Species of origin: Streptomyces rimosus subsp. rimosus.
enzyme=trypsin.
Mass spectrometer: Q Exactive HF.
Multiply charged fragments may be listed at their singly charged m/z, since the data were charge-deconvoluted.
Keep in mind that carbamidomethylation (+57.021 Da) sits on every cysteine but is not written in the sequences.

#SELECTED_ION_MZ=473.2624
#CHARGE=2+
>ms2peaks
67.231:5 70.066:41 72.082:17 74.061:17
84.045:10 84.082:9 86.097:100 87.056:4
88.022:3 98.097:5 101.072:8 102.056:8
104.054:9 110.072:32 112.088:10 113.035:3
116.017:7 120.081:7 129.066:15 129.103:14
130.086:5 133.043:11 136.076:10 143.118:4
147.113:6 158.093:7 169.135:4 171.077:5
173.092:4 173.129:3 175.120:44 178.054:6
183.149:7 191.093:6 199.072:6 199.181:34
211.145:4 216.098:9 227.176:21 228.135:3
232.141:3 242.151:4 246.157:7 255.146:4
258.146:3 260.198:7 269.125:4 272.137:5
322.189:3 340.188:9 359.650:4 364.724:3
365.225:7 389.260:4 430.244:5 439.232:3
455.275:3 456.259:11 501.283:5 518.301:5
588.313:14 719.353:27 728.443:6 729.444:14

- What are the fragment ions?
  * 175.120 = y1
* 430.244 = y4
* 501.283 = y5
* 588.313 = y6
* 719.353 = y7
* 227.176 = b2
* 158.093 = y1-NH3
* 255.146 = y2-NH3
* 199.181 = a2
* 70.066 = imm P
* 86.097 = imm L/I
* 104.054 = imm M
* 112.088 = imm R-NH3

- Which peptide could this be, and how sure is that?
  #1 LLMSASAPR [0.99]